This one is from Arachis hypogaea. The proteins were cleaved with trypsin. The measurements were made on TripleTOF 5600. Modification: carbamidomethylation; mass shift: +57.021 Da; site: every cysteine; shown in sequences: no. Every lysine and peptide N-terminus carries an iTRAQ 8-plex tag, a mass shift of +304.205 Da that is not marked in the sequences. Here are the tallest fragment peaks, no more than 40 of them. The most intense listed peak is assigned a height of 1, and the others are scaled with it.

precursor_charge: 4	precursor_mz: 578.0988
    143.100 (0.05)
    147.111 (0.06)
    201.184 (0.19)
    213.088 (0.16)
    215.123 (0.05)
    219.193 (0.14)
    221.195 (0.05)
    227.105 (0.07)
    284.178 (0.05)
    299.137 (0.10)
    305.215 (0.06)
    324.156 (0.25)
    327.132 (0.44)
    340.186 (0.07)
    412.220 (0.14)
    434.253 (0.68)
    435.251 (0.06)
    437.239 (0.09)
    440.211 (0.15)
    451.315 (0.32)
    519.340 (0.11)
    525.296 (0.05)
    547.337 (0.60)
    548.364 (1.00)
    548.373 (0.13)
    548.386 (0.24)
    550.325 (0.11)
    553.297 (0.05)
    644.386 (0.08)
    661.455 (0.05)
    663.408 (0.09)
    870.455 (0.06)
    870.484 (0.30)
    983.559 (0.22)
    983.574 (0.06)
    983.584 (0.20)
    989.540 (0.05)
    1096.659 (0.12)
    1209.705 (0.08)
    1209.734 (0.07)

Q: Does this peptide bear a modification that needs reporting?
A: No, nothing to report.

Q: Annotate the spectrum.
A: 451.315 [y1] | 548.373 [y2] | 661.455 [y3] | 434.253 [b1] | 547.337 [b2] | 644.386 [b3] | 870.484 [b5] | 983.574 [b6] | 1096.659 [b7] | 1209.734 [b8] | 519.340 [a2] | 324.156 [internal PPE] | 340.186 [internal PEL] | 437.239 [internal IPPE] | 440.211 [internal LPDN] | 550.325 [internal PPELI] | 553.297 [internal PDNIL] | 663.408 [internal PPELIL]

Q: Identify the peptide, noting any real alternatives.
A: EIPPELILPDNILPK, 99%

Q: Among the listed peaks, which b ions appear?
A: b1, b2, b3, b5, b6, b7 and b8.

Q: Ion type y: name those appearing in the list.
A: y1, y2 and y3.

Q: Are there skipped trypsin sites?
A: It has none.

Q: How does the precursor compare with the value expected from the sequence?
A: From the calculated m/z, 578.1040, an error of -8.9 ppm follows.